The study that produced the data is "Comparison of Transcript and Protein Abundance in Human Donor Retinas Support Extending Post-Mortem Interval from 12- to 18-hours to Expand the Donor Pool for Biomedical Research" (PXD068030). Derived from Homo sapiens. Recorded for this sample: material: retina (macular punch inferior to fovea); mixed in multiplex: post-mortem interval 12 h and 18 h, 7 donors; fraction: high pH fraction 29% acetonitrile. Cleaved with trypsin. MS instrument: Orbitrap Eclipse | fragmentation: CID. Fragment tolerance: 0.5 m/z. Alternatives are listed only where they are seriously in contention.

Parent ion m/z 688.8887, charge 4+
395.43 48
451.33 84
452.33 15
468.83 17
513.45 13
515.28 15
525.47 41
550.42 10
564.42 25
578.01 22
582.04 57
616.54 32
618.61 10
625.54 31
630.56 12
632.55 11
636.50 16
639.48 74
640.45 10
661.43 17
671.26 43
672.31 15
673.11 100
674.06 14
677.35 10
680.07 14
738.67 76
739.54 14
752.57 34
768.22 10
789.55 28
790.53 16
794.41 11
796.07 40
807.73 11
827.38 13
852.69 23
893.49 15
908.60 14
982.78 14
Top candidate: (tmtpro)-MITSAAGIISLLDEDEPQLK(tmtpro)
Match confidence: highly likely, 90%
Calculated monoisotopic mass: 2751.5225 Da
Backbone bonds with an ion: 6 of 19
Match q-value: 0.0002
Order taken from the database: M1-I8, I9-S10, D13-E16, P17-Q18
Peak labels: 673.11 (b11-H2O²⁺), 451.33 (y1), 738.67 (b12²⁺), 639.48 (y8²⁺), 582.04 (y7²⁺ or b9²⁺), 395.43 (y4²⁺), 796.07 (y11²⁺ or b13²⁺), 752.57 (y10²⁺), 616.54 (b10-H2O²⁺), 625.54 (b10²⁺), 789.55 (y4), 564.42 (y2), 852.69 (y12²⁺), 790.53 (y4 iso1), 452.33 (y1 iso1), 982.78 (b16²⁺)